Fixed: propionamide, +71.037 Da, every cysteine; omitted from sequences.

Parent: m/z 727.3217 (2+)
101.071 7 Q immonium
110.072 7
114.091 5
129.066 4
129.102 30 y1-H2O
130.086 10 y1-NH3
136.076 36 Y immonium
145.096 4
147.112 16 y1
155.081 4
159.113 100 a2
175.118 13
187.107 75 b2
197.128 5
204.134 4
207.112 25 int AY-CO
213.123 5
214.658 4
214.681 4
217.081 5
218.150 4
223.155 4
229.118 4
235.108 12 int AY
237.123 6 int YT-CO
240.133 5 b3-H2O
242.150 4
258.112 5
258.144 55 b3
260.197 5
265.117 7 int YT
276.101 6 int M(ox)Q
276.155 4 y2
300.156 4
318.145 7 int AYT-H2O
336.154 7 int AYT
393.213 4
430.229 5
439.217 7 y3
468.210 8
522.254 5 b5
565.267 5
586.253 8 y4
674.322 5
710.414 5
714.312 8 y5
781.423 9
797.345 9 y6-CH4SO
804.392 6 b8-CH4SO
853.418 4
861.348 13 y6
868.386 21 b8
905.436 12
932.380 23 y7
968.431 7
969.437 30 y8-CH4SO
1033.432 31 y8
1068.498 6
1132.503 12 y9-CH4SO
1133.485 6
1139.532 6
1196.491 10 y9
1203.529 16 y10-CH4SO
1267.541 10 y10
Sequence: SVAYTAM(ox)QM(ox)YEK, probability 99%
Modifications: oxidation on M7 and oxidation on M9
Elemental formula: C62H96N14O22S2
Calculated monoisotopic mass: 1452.6265 Da
Share of listed intensity explained: 78%
Bond coverage: 10 of 11
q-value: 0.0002
Measured neutral mass: 1452.629 Da
Order not fixed by the main ion series: S1-V2

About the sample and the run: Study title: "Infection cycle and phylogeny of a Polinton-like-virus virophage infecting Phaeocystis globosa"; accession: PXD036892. Recorded for this sample: method: Q Exactive HF. Protease for the digest: trypsin. Fragmentation by HCD.